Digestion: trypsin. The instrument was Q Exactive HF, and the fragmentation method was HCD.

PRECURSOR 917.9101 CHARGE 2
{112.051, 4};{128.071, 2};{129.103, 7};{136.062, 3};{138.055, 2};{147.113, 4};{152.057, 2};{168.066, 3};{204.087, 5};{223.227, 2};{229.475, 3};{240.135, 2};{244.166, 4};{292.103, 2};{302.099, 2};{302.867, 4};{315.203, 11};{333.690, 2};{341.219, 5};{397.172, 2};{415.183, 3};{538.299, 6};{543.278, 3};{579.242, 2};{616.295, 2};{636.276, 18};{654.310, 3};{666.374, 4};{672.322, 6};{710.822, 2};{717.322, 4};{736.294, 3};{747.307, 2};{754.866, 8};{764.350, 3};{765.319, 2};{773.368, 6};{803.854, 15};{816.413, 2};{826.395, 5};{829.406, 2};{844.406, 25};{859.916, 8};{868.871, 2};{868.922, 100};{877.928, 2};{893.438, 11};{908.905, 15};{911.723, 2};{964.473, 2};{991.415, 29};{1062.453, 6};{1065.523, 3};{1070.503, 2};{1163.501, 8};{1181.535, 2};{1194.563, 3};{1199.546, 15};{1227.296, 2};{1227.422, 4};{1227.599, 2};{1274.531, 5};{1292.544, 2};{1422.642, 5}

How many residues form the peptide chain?
17 residues in total.

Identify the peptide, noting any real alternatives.
LDGEKETAPEEPGS(+79.97)PAK
Estimated probability: 0.99

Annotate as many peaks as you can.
{"129.103": "y1-H2O", "147.113": "y1", "302.099": "int(DGE)", "315.203": "y3", "397.172": "b4-H2O", "415.183": "b4", "538.299": "y6-H3PO4", "543.278": "b5", "636.276": "y6", "654.310": "b6-H2O", "672.322": "b6", "710.822": "y13²⁺", "747.307": "y7-H2O", "754.866": "y15-H3PO4²⁺", "765.319": "y7", "773.368": "b7", "803.854": "y15²⁺", "816.413": "a8", "826.395": "b8-H2O", "844.406": "b8", "868.922": "precursor-H3PO4²⁺", "893.438": "y9-H3PO4", "908.905": "precursor-H2O²⁺", "964.473": "y10-H3PO4", "991.415": "y9", "1062.453": "y10", "1065.523": "y11-H3PO4", "1070.503": "b10", "1163.501": "y11", "1181.535": "b11-H2O", "1194.563": "y12-H3PO4", "1199.546": "b11", "1274.531": "y12-H2O", "1292.544": "y12", "1422.642": "b14-H3PO4"}

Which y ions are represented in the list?
y1, y3, y6, y7, y9, y10, y11, y12, y13 and y15.

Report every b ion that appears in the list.
b4, b5, b6, b7, b8, b10 and b11.

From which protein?
Beta-adducin (ADD2, P35612), residues 579 to 595.

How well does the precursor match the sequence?
The m/z calculates to 917.9090, so the error is +1.2 ppm.